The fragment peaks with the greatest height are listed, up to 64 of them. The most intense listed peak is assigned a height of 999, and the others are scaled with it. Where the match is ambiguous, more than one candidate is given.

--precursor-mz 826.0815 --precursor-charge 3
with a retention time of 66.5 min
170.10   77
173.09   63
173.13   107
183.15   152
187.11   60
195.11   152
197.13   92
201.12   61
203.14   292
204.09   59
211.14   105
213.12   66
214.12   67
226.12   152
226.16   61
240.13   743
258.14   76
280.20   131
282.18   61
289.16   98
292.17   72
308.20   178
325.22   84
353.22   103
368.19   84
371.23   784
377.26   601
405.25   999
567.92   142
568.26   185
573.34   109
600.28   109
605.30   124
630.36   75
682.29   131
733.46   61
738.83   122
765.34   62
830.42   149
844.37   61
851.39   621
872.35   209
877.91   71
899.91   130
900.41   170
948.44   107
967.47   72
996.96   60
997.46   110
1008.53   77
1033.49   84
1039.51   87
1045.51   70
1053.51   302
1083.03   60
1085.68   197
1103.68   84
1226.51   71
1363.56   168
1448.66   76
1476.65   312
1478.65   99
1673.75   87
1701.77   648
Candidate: TADENGFHPEGAHLPQPPPIPAAI
Conf.: probable
Monoisotopic mass: 2475.2183 Da | Error: +1.8 ppm | Explained intensity: 62% | Protein match: Uncharacterized protein (HERILL_LOCUS13176, A0A7R8YZ13) | Position in protein: 84-107 | Species: Hermetia illucens | Observed mass: 2475.223 Da | Order taken from the database: T1-A2, D3-H8, P9-A12, P15-Q16, P21-A22, A23-I24
Annotation:
* 173.09 = b2
* 203.14 = y2
* 240.13 = int PAA
* 282.18 = int IPA
* 292.17 = int PPP
* 308.20 = int PPI
* 353.22 = y4-H2O
* 371.23 = y4
* 405.25 = int PPPI
* 605.30 = int PEGAHL
* 630.36 = int PQPPPI
* 682.29 = b13++
* 738.83 = b14++
* 851.39 = b16++
* 872.35 = b8
* 899.91 = b17++
* 900.41 = b17++ M+1
* 948.44 = b18++
* 996.96 = b19++
* 997.46 = b19++ M+1
* 1053.51 = b20++
* 1226.51 = b12
* 1363.56 = b13
* 1448.66 = a14
* 1476.65 = b14
* 1701.77 = b16

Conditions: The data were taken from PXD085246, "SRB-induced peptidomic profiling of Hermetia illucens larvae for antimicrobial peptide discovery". Taxonomy: Hermetia illucens. Which protease was used? None; the peptides were measured undigested. Mass spectrometer Q Exactive HF-X, fragmentation HCD.